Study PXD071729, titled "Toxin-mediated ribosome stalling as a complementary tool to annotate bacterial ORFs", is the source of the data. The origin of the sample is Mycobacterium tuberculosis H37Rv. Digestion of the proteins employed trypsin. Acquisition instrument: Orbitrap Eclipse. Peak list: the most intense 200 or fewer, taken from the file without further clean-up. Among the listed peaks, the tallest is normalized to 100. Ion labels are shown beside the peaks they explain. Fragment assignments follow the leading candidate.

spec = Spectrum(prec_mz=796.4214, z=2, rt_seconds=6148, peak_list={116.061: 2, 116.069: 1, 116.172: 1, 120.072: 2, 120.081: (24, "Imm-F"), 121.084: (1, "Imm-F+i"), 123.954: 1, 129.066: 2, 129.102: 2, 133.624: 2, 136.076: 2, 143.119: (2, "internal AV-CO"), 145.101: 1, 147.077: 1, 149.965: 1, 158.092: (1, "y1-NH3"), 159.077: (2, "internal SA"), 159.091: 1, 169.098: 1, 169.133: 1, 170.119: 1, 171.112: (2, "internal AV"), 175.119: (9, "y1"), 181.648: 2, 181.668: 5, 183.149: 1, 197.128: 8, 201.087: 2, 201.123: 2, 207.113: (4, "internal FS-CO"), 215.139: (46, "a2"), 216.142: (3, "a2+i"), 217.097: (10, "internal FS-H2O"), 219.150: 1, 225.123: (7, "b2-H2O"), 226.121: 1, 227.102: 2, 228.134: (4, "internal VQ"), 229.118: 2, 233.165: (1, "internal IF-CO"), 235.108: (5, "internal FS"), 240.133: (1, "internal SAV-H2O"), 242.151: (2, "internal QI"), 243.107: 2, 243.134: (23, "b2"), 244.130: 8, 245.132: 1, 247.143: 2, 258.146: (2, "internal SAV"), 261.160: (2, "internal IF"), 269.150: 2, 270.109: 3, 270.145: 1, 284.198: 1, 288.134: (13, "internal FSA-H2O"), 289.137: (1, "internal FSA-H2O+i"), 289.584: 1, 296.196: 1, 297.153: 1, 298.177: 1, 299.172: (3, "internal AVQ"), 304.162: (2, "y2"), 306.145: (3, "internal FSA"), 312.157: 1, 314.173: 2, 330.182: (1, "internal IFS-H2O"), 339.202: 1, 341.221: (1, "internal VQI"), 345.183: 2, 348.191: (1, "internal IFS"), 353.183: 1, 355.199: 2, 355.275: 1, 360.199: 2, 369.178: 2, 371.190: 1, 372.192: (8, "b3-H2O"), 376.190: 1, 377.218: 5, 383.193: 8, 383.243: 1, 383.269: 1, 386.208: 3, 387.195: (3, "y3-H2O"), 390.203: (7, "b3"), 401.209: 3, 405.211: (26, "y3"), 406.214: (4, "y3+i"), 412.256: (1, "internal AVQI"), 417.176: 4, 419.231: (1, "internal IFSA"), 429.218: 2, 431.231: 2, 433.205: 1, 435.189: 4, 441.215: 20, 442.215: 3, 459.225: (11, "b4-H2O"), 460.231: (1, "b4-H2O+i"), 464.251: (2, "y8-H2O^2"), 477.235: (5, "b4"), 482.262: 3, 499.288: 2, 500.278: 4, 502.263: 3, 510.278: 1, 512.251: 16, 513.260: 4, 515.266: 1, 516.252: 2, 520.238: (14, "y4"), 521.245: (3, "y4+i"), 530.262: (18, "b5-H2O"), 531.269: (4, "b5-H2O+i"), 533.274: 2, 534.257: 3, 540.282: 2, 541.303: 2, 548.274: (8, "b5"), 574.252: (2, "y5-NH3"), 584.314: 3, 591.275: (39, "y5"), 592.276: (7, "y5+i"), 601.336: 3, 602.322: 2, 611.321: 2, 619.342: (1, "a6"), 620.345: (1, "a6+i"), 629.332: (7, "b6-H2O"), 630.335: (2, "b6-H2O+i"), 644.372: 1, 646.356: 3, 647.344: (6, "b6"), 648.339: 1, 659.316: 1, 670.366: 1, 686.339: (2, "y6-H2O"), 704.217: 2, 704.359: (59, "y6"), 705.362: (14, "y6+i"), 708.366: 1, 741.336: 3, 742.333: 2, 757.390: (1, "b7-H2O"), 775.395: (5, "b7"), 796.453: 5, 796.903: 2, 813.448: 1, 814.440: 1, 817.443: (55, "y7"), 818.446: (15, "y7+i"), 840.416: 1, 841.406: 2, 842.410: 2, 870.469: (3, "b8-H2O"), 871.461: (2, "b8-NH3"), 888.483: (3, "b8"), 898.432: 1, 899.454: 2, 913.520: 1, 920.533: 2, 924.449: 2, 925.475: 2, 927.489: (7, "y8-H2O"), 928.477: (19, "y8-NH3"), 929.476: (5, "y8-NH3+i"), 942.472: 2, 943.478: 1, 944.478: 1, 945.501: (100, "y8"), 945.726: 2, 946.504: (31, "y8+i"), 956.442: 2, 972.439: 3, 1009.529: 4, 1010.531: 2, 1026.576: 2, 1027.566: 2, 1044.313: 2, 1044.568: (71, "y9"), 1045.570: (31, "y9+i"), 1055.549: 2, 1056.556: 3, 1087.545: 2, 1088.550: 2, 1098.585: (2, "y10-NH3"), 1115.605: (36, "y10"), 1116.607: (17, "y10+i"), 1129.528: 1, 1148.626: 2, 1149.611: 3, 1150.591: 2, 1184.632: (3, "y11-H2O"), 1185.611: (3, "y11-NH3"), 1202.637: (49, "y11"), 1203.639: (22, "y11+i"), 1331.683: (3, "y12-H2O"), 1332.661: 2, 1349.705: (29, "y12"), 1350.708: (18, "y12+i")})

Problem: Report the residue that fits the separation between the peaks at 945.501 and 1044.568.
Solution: Observed difference: 99.067. Matching residue: valine (V). Residue mass: 99.068.

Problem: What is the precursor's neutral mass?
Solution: It is 1590.828 Da, since (m/z − 1.00728) × 2 gives that value.

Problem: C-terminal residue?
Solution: Arginine (R).

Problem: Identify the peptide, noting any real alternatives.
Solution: EIFSAVQIIADTER, 99%
Likely also present: RVDAVQDGTLLSSAMVSYMAGGR, charge 3, m/z 795.40; its peaks: 360.199 y4, 741.336 y7, 942.472 b9, 1055.549 b10